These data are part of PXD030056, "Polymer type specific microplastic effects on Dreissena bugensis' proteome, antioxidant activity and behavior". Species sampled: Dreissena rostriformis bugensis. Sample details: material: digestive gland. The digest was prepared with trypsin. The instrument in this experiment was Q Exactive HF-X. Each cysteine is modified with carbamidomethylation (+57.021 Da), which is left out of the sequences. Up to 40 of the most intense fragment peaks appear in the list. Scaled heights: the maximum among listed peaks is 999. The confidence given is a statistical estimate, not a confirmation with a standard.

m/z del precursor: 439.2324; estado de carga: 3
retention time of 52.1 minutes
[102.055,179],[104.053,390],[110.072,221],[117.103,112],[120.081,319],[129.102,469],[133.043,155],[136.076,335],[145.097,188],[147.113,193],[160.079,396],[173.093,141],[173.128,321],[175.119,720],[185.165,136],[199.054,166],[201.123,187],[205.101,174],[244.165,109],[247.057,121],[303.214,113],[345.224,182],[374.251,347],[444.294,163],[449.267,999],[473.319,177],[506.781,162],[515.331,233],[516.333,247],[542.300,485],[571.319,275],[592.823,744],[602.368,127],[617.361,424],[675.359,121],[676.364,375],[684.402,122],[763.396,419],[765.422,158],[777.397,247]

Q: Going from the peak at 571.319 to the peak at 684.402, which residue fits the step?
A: Peak-to-peak difference 113.083; matches leucine or isoleucine (L/I), residue mass 113.084.

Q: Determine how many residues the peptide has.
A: 12 residues long.

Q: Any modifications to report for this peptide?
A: None to report.

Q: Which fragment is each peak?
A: 449.267 -> y8²⁺ | 592.823 -> y11²⁺ | 175.119 -> y1 | 542.300 -> y10²⁺ | 104.053 -> Imm-M | 571.319 -> y5 | 102.055 -> Imm-E | 205.101 -> a2 | 506.781 -> y9²⁺ | 684.402 -> y6

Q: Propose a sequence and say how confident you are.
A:
1. MTADGRLPVAER [0.99]